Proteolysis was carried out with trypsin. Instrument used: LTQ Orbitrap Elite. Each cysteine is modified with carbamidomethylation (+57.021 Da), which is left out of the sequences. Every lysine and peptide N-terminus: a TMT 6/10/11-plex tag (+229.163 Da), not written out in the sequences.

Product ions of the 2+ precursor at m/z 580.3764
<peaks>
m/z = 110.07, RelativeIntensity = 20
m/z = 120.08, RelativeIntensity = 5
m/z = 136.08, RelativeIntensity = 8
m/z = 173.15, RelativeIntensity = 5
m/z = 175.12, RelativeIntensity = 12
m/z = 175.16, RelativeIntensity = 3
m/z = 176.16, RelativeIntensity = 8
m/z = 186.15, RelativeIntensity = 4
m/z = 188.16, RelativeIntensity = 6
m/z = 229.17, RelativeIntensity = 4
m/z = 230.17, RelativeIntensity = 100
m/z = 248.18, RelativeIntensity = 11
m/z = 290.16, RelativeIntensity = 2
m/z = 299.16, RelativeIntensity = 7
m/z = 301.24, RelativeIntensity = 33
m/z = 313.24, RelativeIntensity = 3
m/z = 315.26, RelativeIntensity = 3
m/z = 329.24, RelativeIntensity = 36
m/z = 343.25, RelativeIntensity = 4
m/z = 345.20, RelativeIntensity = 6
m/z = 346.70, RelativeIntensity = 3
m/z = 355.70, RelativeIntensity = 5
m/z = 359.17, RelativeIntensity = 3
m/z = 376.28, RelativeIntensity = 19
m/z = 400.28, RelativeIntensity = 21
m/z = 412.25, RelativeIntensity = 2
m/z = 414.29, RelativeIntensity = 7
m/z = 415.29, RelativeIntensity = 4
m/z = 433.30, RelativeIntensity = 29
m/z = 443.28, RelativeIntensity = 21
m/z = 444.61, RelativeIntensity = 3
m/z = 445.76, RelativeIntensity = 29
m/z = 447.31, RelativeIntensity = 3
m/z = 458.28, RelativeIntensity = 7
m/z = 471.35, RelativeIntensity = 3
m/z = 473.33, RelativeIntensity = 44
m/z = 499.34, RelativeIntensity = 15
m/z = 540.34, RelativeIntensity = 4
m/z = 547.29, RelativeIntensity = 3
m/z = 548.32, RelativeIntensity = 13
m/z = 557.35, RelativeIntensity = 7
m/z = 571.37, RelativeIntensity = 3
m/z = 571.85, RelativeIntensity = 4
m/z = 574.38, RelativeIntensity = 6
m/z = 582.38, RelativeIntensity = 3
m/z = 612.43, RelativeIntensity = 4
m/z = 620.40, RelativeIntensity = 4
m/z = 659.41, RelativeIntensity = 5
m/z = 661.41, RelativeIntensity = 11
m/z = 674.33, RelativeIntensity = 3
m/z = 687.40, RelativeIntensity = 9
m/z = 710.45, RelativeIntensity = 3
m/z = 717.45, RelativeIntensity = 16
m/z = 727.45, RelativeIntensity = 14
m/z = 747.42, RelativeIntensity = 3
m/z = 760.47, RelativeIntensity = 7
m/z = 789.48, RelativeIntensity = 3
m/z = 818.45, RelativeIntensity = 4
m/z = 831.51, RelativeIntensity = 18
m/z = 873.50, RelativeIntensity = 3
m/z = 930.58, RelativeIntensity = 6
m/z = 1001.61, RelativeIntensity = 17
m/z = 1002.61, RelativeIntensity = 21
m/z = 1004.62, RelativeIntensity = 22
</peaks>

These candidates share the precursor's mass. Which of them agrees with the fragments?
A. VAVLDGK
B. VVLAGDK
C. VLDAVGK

A fits best.

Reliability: 0.99
Ion assignments:
ion	m/z
cleaved tag	230.17
a1	301.24
b1	329.24
y1	376.28
b2	400.28
y2-H2O	415.29
y2	433.30
a3	471.35
b3	499.34
y3	548.32
p-H2O++	571.37
b4	612.43
y4	661.41
b5	727.45
y5	760.47
y6	831.51